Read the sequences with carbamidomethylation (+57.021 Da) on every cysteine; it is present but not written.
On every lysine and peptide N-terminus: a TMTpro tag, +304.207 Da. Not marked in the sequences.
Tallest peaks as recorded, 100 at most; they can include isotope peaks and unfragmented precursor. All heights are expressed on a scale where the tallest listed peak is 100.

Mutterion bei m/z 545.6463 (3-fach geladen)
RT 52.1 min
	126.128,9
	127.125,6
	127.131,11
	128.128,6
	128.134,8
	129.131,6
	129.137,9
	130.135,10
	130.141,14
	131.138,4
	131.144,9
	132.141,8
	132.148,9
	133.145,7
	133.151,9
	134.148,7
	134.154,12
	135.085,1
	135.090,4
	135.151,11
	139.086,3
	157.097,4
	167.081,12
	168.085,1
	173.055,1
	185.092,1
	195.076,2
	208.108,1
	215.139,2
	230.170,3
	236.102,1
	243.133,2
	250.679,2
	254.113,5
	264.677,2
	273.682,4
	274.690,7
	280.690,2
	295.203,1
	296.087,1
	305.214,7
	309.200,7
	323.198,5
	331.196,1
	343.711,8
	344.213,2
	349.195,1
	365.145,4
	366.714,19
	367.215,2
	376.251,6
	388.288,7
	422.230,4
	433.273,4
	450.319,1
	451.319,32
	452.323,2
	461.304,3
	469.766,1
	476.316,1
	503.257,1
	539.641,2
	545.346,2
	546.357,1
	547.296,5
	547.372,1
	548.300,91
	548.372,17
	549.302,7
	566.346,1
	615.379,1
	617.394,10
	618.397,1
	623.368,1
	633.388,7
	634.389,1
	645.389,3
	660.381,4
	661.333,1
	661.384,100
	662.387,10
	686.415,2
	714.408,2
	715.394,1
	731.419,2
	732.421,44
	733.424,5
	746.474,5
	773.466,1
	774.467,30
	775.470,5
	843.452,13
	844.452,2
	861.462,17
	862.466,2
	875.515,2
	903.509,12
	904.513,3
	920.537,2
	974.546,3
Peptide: AGDLLEDS[Dehydrated]PK
Assignment confidence: fairly confident
Other possibilities: n/a
PTMs: dehydration on S8; Chemical formula: C60[13C]14H121N13[15N]4O23; Monoisotopic mass: 1633.9172 Da; Precursor error: -0.1 ppm; Intensity explained: 87%; Bonds covered: 9 of 9; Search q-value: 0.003; Organism: Homo sapiens; Residues whose order the peaks leave open: none
Annotation: tag reporter at 126.128; tag reporter at 127.125; tag reporter at 127.131; tag reporter at 128.128; tag reporter at 128.134; tag reporter at 129.131; tag reporter at 129.137; tag reporter at 130.135; tag reporter at 130.141; tag reporter at 131.138; tag reporter at 131.144; tag reporter at 132.141; tag reporter at 132.148; tag reporter at 133.145; tag reporter at 133.151; tag reporter at 134.148; tag reporter at 134.154; tag reporter at 135.151; int(S[Dehydrated]P-CO) at 139.086; int(S[Dehydrated]P) at 167.081; int(S[Dehydrated]P)+i at 168.085; int(GD) at 173.055; int(LE-CO) at 215.139; int(LE) at 243.133; y2(2+) at 274.690; whole tag at 305.214; y3(2+) at 309.200; y4(2+) at 366.714; y4(2+)+i at 367.215; b1 at 376.251; y5-H2O(2+) at 422.230; b2 at 433.273; y1 at 451.319; y1+i at 452.323; precursor-H2O(3+) at 539.641; b3 at 548.300; y2 at 548.372; b3+i at 549.302; y3 at 617.394; y3+i at 618.397; a4 at 633.388; a4+i at 634.389; b4 at 661.384; b4+i at 662.387; y4-H2O at 714.408; y4-NH3 at 715.394; y4 at 732.421; y4+i at 733.424; a5 at 746.474; b5 at 774.467; b5+i at 775.470; y5-H2O at 843.452; y5-H2O+i at 844.452; y5 at 861.462; y5+i at 862.466; a6 at 875.515; b6 at 903.509; b6+i at 904.513; y6 at 974.546

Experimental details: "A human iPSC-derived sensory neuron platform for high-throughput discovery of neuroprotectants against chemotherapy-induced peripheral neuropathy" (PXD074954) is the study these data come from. Sample: Homo sapiens. SDS lysis, reduction/alkylation, methanol/chloroform precipitation, Lys-C/trypsin digestion, Fe-NTA phosphopeptide enrichment, TMTpro 18plex labelling, high-pH reversed-phase fractionation into 24 fractions, LC-MS/MS on Orbitrap Ascend. The sample: run type: fraction series; extract: Fe-NTA phosphopeptide enrichment; fraction: 14. The proteins underwent trypsin digestion. Acquisition: HCD on Orbitrap Ascend.